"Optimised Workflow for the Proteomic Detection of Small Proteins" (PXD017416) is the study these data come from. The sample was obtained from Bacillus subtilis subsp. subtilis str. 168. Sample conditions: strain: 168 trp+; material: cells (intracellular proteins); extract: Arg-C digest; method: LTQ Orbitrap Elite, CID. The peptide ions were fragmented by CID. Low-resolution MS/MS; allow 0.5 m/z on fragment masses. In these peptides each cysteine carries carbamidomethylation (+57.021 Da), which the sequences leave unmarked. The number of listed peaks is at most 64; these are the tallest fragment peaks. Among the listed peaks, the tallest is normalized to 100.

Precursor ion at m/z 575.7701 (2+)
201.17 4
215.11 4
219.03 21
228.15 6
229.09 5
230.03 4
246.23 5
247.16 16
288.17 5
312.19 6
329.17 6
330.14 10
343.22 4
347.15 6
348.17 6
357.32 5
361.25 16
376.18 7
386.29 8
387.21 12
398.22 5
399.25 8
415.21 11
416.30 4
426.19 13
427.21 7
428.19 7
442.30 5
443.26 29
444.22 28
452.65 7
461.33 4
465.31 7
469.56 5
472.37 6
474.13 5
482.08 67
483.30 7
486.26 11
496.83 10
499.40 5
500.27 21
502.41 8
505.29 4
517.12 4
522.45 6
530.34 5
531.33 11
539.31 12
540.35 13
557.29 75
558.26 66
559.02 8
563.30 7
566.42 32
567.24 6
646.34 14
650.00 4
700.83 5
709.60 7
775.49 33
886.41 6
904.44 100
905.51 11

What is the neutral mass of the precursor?
1149.526 Da = 2 × (m/z − 1.00728).

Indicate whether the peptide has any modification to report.
No reportable modification.

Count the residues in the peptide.
9 residues.

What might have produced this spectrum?
FVEEDDQIR
Est. probability: 99%

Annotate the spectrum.
288.17 y2 +IR | 416.30 y3 +Q | 531.33 y4 +D | 646.34 y5 +D | 775.49 y6 +E | 904.44 y7 +E | 247.16 b2 +FV | 376.18 b3 +E | 505.29 b4 +E | 399.25 y3-NH3 | 886.41 y7-H2O | 219.03 a2 | 566.42 p-H2O^2 | 905.51 y7 M+1

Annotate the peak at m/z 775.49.
m/z 775.49 corresponds to y6, i.e. the last 6 residues (EDDQIR), charge 1+.

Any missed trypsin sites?
None were missed.

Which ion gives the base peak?
m/z 904.44 is labelled y7, which refers to the last 7 residues (EEDDQIR), charge 1+.